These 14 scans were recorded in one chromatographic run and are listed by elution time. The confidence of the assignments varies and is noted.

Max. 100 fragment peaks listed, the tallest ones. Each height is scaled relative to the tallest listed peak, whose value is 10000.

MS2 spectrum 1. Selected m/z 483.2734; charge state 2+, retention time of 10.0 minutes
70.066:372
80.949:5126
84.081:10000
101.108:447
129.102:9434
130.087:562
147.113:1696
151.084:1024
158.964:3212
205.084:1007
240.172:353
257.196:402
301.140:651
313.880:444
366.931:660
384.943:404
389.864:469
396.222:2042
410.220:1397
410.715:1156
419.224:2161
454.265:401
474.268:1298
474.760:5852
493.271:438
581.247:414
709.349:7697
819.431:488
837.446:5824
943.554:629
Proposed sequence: KKSENPIK, carrying a sodium ion in place of a proton (+21.982 Da) at an undetermined site
How sure: 40%
Lower-ranked matches: none of these (confidence 60%)
Observed mass: 964.532 Da
Peak assignments: imm(P) (70.066); imm(K-17) (84.081); a1 (101.108); y1-18 (129.102); y1-17 (130.087); y1 (147.113); b2-17 (240.172); b2 (257.196); b7^2 (410.220); y7-17^2 (410.715); y7^2 (419.224); y4-17 (454.265); prec-18^2 (474.268); prec-17^2 (474.760); y6 (709.349); b7 (819.431); y7 (837.446)

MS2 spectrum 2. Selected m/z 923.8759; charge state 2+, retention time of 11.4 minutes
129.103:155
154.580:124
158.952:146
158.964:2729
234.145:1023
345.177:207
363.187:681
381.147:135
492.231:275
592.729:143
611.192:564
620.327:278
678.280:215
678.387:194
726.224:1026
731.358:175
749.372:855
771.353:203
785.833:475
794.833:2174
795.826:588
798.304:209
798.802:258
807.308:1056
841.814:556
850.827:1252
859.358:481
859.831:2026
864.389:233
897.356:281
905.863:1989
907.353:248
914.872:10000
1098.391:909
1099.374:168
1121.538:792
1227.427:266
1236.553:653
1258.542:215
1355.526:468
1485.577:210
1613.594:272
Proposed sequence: no peptide assigned
Observed mass: 1845.737 Da

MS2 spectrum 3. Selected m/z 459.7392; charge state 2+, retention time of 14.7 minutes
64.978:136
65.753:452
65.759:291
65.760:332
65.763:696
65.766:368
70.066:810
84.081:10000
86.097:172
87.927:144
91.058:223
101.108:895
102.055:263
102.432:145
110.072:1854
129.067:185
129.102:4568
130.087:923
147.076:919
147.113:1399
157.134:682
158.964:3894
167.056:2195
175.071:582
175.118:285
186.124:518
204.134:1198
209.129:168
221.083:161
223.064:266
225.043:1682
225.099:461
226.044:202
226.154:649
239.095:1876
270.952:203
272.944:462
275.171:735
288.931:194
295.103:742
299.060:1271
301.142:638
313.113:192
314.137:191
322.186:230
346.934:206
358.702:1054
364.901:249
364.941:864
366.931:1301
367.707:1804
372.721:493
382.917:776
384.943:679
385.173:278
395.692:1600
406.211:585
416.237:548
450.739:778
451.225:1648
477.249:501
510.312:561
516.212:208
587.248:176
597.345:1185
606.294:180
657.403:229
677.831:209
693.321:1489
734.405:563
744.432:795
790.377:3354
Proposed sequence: KPSEAMAGK
How sure: 99%
Chemical formula: C38H67N11O13S
Precursor error: -0.2 ppm
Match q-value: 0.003
Observed mass: 917.464 Da
Cleavage: one end was not made by the enzyme
Residues the ladder does not order: none
Peak assignments: imm(P) (70.066); imm(K-17) (84.081); a1 (101.108); imm(E) (102.055); y1-18 (129.102); y1-17 (130.087); y1 (147.113); y2-18 (186.124); y2 (204.134); b2-17 (209.129); b2 (226.154); y3 (275.171); int(PSE) (314.137); int(PSEA) (385.173); y8^2 (395.692); y4 (406.211); prec-17^2 (451.225); y5 (477.249); int(PSEAM) (516.212); int(PSEAMA) (587.248); y6 (606.294); y7 (693.321); y8 (790.377)

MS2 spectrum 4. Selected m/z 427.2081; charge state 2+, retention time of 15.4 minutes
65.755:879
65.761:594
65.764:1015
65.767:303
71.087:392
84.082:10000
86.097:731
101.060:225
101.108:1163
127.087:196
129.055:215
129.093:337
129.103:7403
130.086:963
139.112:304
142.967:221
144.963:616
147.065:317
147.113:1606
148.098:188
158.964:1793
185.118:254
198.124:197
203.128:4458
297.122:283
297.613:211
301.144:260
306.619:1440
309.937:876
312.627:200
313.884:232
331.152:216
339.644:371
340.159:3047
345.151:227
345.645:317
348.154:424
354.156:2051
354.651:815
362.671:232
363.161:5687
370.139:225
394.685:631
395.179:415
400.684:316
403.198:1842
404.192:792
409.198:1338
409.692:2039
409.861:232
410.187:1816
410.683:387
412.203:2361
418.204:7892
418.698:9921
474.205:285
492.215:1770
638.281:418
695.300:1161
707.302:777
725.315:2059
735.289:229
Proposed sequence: KSENPIK and a calcium ion in place of two protons (+37.947 Da), position not fixed by the fragments
How sure: 90%
Observed mass: 852.402 Da
Peak assignments: imm(K-17) (84.082); imm(L/I) (86.097); a1 (101.108); y1-18 (129.103); y1-17 (130.086); y1 (147.113); b2-18 (198.124); b5^2 (297.613); b6-18^2 (345.151); b6-17^2 (345.645); b6^2 (354.156); y6-17^2 (354.651); y6^2 (363.161); prec-18^2 (418.204); prec-17^2 (418.698); y5 (638.281); b6 (707.302); y6 (725.315)

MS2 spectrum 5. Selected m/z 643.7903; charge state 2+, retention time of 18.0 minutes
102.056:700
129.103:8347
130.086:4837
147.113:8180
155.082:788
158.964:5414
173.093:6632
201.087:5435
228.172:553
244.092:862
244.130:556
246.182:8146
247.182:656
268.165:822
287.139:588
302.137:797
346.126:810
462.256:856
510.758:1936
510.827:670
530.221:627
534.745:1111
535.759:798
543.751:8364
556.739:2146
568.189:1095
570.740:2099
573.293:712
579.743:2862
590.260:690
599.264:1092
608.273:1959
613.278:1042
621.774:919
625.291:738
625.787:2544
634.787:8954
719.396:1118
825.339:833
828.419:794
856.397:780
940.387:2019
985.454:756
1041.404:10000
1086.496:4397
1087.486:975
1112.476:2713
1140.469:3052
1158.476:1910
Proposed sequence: AETEDKESEVK plus a sodium ion in place of a proton (+21.982 Da), site not determined
How sure: 90%
Observed mass: 1285.566 Da
Peak assignments: imm(E) (102.056); y1-18 (129.103); y1-17 (130.086); y1 (147.113); a2 (173.093); b2 (201.087); y2-18 (228.172); y2 (246.182); b3 (302.137); int(ESE) (346.126); y4 (462.256); y9-18^2 (534.745); y9^2 (543.751); b5 (568.189); b10^2 (570.740); y5-18 (573.293); y10-18^2 (599.264); y10^2 (608.273); prec-18^2 (634.787); y6 (719.396); y7 (856.397); y8 (985.454); b9 (1041.404); y9 (1086.496); a10 (1112.476); b10 (1140.469)

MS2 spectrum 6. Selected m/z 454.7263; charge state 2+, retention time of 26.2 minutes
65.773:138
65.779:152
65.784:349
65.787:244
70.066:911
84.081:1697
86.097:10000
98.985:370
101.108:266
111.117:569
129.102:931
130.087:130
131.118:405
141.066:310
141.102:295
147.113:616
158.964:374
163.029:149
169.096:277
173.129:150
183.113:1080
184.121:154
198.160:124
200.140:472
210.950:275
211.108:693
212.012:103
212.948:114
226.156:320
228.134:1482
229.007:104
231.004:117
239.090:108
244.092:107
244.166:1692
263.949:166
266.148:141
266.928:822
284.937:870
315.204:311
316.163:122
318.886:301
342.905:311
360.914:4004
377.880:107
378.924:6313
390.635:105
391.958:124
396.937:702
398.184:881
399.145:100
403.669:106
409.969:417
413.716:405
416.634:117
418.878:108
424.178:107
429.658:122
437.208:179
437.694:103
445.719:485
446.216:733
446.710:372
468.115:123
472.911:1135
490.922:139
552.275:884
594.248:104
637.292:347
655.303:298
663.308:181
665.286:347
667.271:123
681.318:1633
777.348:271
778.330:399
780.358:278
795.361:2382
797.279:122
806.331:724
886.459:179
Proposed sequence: LNESQAPK with a sodium ion in place of a proton (+21.982 Da) (unlocalised)
How sure: 90%
Observed mass: 907.438 Da
Peak assignments: imm(P) (70.066); imm(K-17) (84.081); imm(L/I) (86.097); imm(K) (101.108); y1-18 (129.102); y1-17 (130.087); int(AP-28) (141.102); y1 (147.113); int(AP) (169.096); a2 (200.140); b2-17 (211.108); y2-18 (226.156); b2 (228.134); y2 (244.166); y3 (315.204); y7^2 (398.184); prec-18^2 (445.719); prec-17^2 (446.216); b5 (594.248); a6 (637.292); y6-18 (663.308); b6 (665.286); y6 (681.318); y7-18 (777.348); y7-17 (778.330); y7 (795.361)

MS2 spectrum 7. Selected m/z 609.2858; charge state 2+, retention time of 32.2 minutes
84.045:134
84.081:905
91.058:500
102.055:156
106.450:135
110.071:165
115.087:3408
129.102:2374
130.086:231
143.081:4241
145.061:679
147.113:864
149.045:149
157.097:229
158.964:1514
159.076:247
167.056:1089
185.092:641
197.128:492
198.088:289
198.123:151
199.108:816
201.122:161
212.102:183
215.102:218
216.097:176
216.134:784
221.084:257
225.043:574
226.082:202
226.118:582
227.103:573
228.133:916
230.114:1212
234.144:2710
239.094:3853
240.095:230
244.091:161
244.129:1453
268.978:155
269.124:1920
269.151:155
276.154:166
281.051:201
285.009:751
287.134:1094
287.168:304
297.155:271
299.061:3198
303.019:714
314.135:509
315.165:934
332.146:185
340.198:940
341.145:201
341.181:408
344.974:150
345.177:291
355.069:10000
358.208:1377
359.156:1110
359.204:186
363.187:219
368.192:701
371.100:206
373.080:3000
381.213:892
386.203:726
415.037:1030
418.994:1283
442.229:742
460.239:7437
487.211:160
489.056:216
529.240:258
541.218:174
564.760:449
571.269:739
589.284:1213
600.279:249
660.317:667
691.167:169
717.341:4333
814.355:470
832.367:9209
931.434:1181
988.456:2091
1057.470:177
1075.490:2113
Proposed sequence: AASGVDGAEPESK
How sure: 99%
Chemical formula: C49H80N14O22
Precursor error: -0.1 ppm
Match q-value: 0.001
Observed mass: 1216.557 Da
Cleavage: one end was not made by the enzyme
Residues the ladder does not order: none
Peak assignments: imm(E-18) (84.045); imm(K-17) (84.081); imm(E) (102.055); a2 (115.087); y1-18 (129.102); y1-17 (130.086); b2 (143.081); int(SG) (145.061); y1 (147.113); int(GV) (157.097); int(AS) (159.076); int(ASG-18) (198.088); int(EP-28) (199.108); b3-18 (212.102); int(VD) (215.102); int(ASG) (216.097); y2-18 (216.134); int(SGV-18) (226.118); int(EP) (227.103); b3 (230.114); y2 (234.144); int(DGA) (244.091); int(SGV) (244.129); b4-18 (269.124); b4 (287.134); int(PES) (314.135); int(ASGV) (315.165); y3-18 (345.177); a5 (358.208); int(SGVD) (359.156); y3 (363.187); b5-18 (368.192); b5 (386.203); y4-18 (442.229); y4 (460.239); y11-18^2 (529.240); y12-18^2 (564.760); y5-18 (571.269); y5 (589.284); prec-18^2 (600.279); y6 (660.317); y7 (717.341); y8-18 (814.355); y8 (832.367); y9 (931.434); y10 (988.456); y11-18 (1057.470); y11 (1075.490)

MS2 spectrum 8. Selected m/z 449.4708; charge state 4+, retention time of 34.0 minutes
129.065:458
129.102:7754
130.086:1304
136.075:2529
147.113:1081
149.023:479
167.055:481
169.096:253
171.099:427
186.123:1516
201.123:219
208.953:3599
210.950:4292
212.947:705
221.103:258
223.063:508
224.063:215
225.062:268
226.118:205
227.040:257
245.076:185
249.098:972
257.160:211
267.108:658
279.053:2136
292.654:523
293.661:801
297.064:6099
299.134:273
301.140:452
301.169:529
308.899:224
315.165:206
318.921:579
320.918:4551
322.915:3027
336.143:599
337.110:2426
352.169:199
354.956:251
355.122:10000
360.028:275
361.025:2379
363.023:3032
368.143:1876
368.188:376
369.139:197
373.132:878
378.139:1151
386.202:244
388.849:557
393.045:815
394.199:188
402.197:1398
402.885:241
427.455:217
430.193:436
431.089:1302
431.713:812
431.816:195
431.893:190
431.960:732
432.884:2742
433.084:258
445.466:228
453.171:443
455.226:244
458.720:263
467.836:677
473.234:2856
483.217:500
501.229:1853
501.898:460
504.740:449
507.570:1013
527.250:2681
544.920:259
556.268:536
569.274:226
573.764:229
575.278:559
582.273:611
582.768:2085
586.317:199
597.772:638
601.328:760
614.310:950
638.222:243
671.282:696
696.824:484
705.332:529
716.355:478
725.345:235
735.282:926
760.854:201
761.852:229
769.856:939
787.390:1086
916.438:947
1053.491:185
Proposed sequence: AGKEDIQHEADKAN(-17.03)GTK
How sure: 70%
Lower-ranked matches: none of these (confidence 30%)
Observed mass: 1793.854 Da
Peak assignments: b2 (129.065); y1-18 (129.102); y1-17 (130.086); y1 (147.113); b3 (257.160); y6-17^2 (292.654); y6^2 (301.169); int(GKE) (315.165); b4-18 (368.188); b4 (386.202); y8^2 (394.199); y4 (402.197); int(GKED) (430.193); y16^4 (431.713); int(HEAD) (453.171); y5-18 (455.226); y9^2 (458.720); y5 (473.234); b5-18 (483.217); b5 (501.229); b9^2 (504.740); y10^2 (527.250); y15^3 (556.268); y16^3 (575.278); y11-18^2 (582.273); y11-17^2 (582.768); a6 (586.317); b11^2 (597.772); y6 (601.328); b6 (614.310); y13-17^2 (696.824); y13^2 (705.332); y7 (716.355); b7-17 (725.345); y14-18^2 (760.854); y14^2 (769.856); y8 (787.390); y9 (916.438); y10 (1053.491)

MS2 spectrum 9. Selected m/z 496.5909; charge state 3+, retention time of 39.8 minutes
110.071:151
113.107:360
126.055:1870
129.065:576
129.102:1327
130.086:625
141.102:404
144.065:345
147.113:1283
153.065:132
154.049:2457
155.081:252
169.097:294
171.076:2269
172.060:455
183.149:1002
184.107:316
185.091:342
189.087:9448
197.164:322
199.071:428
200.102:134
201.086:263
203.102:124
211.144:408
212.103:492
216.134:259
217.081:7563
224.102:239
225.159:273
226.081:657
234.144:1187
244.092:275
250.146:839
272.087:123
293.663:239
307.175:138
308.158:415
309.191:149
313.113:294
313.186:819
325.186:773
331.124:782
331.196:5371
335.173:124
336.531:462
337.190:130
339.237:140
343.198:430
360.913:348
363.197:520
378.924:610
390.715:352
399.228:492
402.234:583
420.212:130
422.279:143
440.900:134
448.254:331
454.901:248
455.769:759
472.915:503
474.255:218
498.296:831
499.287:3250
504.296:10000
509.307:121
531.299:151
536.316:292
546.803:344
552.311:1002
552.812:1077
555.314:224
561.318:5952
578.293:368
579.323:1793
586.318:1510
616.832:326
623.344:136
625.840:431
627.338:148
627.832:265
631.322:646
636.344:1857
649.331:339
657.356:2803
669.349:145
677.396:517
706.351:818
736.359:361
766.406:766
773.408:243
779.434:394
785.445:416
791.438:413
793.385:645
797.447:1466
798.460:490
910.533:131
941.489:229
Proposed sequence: SENPIK(+162.05)ASPAPSK
How sure: 85%
Lower-ranked matches: none of these (confidence 15%)
Chemical formula: C63H106N16O25
Precursor error: -0.4 ppm
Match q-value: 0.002
Observed mass: 1486.751 Da
Residues the ladder does not order: S1-E2, P4-I5
Peak assignments: y1-18 (129.102); y1-17 (130.086); int(PA-28) (141.102); y1 (147.113); int(PA) (169.097); int(PI-28) (183.149); int(NP-28) (184.107); int(SP) (185.091); a2 (189.087); b2-18 (199.071); int(PI) (211.144); int(NP) (212.103); y2-18 (216.134); b2 (217.081); int(EN-18) (226.081); y2 (234.144); int(EN) (244.092); y5^2 (250.146); y6^2 (293.663); b3-18 (313.113); y3-18 (313.186); int(NPI) (325.186); b3 (331.124); y3 (331.196); y4 (402.234); y8^2 (474.255); y5 (499.287); y10^2 (579.323); y6 (586.318); y11-18^2 (627.338); y11-17^2 (627.832); y11^2 (636.344); y7 (657.356)

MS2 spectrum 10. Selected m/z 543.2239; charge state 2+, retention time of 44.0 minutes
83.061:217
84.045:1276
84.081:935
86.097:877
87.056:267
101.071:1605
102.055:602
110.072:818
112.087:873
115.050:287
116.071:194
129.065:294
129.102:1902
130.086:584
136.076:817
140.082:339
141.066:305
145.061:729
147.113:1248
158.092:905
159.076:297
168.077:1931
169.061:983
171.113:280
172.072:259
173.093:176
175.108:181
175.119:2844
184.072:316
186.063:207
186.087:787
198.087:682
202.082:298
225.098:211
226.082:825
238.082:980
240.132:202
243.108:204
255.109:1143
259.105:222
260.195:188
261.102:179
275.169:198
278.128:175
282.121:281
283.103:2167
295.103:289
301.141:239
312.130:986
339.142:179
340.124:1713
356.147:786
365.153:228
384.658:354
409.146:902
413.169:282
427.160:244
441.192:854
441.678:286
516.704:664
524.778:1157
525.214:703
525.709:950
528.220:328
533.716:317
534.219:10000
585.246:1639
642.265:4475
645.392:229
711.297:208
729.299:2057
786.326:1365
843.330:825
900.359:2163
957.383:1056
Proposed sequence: QGGGGSGGSYCR
How sure: 90%
Observed mass: 1084.433 Da
Peak assignments: imm(Q-17) (84.045); int(GG-28) (87.056); a1 (101.071); imm(R-17) (112.087); int(GG) (115.050); imm(Y) (136.076); int(GS) (145.061); a2 (158.092); b2-18 (168.077); b2-17 (169.061); int(GGG) (172.072); y1 (175.119); int(GGS-18) (184.072); b2 (186.087); int(GGS) (202.082); b3-18 (225.098); b3-17 (226.082); b3 (243.108); int(GGGS) (259.105); y2-17 (261.102); y2 (278.128); b4-18 (282.121); b4-17 (283.103); b5-18 (339.142); b5-17 (340.124); y7-18^2 (356.147); y7^2 (365.153); y8-18^2 (384.658); y9-18^2 (413.169); b6-17 (427.160); y3 (441.192); y10-18^2 (441.678); y4 (528.220); prec-18^2 (534.219); y5 (585.246); y6 (642.265); y7 (729.299); y8 (786.326); y10 (900.359); y11 (957.383)

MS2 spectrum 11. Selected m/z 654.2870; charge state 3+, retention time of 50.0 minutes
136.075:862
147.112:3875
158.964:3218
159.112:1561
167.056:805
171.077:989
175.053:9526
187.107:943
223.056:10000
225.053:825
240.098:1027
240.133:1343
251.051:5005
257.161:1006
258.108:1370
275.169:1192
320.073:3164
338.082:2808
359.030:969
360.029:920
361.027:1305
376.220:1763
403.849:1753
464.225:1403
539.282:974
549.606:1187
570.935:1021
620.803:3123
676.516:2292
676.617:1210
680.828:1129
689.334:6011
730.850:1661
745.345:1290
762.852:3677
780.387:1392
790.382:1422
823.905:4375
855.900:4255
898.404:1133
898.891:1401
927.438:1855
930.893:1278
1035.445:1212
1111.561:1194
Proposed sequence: TC[+45.9877]SVM[+15.9949]HEALHNHYTQK
How sure: 90%
Observed mass: 1959.839 Da
Peak assignments: imm(Y) (136.075); y1 (147.112); int(SV-28) (159.112); int(SV) (187.107); a2 (223.056); b2 (251.051); y2-18 (257.161); y2 (275.169); b3-18 (320.073); b3 (338.082); y3 (376.220); y7^2 (464.225); y4 (539.282); y14^3 (570.935); y10^2 (620.803); y11-17^2 (680.828); y11^2 (689.334); y12-64^2 (730.850); y12^2 (762.852); y6 (790.382); y14-64^2 (823.905); y14^2 (855.900); y7 (927.438); y9 (1111.561)

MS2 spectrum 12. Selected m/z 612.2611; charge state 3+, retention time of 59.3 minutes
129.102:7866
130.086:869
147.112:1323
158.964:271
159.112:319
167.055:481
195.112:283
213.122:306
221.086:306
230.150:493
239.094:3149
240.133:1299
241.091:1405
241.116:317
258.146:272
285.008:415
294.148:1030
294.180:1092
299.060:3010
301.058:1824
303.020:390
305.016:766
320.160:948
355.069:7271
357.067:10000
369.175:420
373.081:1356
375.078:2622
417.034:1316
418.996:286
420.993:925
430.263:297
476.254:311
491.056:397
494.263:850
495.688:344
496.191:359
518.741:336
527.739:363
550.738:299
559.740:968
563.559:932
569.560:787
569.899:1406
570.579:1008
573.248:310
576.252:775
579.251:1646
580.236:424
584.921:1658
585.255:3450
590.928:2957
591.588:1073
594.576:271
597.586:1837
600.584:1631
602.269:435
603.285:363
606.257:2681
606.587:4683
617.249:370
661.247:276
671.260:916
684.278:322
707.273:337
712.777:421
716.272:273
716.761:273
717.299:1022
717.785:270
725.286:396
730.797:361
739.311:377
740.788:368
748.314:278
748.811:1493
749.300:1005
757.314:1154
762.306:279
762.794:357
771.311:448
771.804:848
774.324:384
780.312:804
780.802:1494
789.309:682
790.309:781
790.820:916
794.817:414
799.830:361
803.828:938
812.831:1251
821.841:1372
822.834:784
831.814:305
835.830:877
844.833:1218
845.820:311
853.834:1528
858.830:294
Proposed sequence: KEQTDDGVSVEDTVM(+15.99)K, carrying a calcium ion in place of two protons (+37.947 Da) at an undetermined site
How sure: 90%
Observed mass: 1833.761 Da
Peak assignments: y1-18 (129.102); y1-17 (130.086); y1 (147.112); a2 (230.150); b2-18 (240.133); b2-17 (241.116); b2 (258.146); y2 (294.148); b3-17 (369.175); y4-64 (430.263); y4-18 (476.254); y4 (494.263); y10-64^2 (527.739); y10-18^2 (550.738); y10^2 (559.740); y15^3 (569.560); y15^3 M+1 (569.899); b5-17 (585.255); prec-64^3 (590.928); b5 (602.269); prec-18^3 (606.257); prec-17^3 (606.587); y11^2 (617.249); b12^2 (671.260); b13-18^2 (712.777); y13-18^2 (716.272); b6 (717.299); y13^2 (725.286); b7-17 (757.314); b14-18^2 (762.306); b14-17^2 (762.794); b14^2 (771.311); b7 (774.324); y14-18^2 (780.312); y14-17^2 (780.802); y14^2 (789.309); y15-64^2 (821.841); b15-18^2 (835.830); b15^2 (844.833); y15^2 (853.834)

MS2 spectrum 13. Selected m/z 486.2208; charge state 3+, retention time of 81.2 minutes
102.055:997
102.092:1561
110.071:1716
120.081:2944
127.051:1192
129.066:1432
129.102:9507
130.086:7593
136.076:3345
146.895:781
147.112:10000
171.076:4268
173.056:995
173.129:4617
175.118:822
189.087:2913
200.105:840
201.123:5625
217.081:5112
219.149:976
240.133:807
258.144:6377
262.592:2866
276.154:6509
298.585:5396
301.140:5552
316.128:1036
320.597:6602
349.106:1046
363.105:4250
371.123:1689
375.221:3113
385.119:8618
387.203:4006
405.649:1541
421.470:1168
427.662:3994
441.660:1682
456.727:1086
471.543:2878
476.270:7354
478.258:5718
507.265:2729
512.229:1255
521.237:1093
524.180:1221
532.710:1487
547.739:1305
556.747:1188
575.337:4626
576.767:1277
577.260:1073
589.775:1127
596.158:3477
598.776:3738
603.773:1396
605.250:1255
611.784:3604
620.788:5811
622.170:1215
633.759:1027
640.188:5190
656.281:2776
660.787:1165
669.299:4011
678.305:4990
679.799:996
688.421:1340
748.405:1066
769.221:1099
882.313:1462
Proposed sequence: TDAQADEIVTVEK and a calcium ion in place of two protons (+37.947 Da), position not fixed by the fragments
How sure: 90%
Observed mass: 1455.641 Da
Peak assignments: imm(E) (102.055); y1-18 (129.102); y1-17 (130.086); y1 (147.112); int(VT-28) (173.129); a2 (189.087); int(VT) (201.123); b2 (217.081); y2-18 (258.144); y2 (276.154); y3 (375.221); y4 (476.270); y9^2 (521.237); y5 (575.337); y11-18^2 (611.784); y11^2 (620.788); b6-18 (622.170); b6 (640.188); y12-18^2 (669.299); y12^2 (678.305); y6 (688.421); b7 (769.221); b8 (882.313)

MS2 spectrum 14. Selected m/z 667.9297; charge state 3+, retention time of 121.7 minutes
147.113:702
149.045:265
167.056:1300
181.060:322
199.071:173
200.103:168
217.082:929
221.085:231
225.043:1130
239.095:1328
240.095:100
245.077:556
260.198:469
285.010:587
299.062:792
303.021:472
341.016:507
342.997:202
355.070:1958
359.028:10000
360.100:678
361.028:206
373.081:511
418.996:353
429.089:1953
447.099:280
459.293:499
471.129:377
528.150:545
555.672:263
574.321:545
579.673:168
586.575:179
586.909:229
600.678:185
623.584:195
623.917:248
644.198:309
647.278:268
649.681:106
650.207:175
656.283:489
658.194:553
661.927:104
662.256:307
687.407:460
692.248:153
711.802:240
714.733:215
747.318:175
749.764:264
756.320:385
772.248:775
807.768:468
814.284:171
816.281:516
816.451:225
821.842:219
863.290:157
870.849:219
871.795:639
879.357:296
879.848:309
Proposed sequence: DEDMAEPDNMEIDAQIK + a calcium ion in place of two protons (+37.947 Da) (site open)
How sure: 90%
Observed mass: 2000.767 Da
Peak assignments: y1 (147.113); a2 (217.082); b2 (245.077); y2 (260.198); b3 (360.100); y4 (459.293); y5 (574.321); y15^3 (586.575); y15^3 M+1 (586.909); prec-18^3 (661.927); prec-17^3 (662.256); y6 (687.407); y12-18^2 (711.802); y13-18^2 (747.318); y13^2 (756.320); y7 (816.451); y14^2 (821.842); y15-17^2 (870.849); y15^2 (879.357)

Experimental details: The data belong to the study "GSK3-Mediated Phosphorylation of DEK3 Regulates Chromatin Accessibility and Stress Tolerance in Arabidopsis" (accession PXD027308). This sample is of Arabidopsis thaliana origin. Recorded for this sample: material: seedling nuclei; time: 10 days old; genotype: DEK3 T313A-GFP (phospho-null); treatment: GFP immunoprecipitation; extract: anti-GFP pull-down of cross-linked nuclear extract. Peptides were produced with trypsin as the protease. Fragment spectra were generated by HCD and measured on Q Exactive.